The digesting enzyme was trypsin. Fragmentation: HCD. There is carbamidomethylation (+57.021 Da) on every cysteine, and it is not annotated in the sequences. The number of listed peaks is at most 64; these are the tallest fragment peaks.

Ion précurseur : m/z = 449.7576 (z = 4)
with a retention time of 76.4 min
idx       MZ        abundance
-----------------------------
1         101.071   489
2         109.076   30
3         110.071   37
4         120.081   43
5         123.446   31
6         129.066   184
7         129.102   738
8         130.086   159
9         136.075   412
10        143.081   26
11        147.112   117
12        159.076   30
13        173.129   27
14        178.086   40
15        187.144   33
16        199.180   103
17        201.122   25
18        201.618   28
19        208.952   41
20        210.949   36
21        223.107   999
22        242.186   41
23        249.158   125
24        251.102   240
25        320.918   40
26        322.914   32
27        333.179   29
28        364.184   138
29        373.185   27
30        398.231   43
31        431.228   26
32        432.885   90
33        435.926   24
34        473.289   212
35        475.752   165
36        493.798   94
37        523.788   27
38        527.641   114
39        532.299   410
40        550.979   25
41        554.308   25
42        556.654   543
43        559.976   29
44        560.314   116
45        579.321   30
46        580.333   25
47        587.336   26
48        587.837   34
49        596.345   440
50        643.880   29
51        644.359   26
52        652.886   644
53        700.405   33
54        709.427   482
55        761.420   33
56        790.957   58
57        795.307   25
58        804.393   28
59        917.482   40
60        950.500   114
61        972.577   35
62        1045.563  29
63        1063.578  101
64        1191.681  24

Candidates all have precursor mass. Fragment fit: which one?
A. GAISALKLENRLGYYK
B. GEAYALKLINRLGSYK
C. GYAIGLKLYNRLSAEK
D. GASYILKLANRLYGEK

D
Count the b and y ions that match: 4 for A, 3 for B, 2 for C and 16 for D.

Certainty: firm, 99%
Marked peaks:
101.071: a_2
129.066: b_2
129.102: y_1-18
130.086: y_1-17
136.075: immonium Y
147.112: y_1
159.076: AS internal
223.107: SY-28 internal
242.186: LK internal
251.102: SY internal
333.179: y_3
364.184: SYI internal
431.228: y_7-18^2
473.289: y_12^3
475.752: y_8^2
523.788: y_9-17^2
527.641: y_13^3
532.299: y_9^2
556.654: y_14^3
580.333: y_15^3
587.336: y_10-18^2
587.837: y_10-17^2
596.345: y_10^2
643.880: y_11-18^2
652.886: y_11^2
709.427: y_12^2
790.957: y_13^2
950.500: y_8
1045.563: y_9-18
1063.578: y_9
1191.681: y_10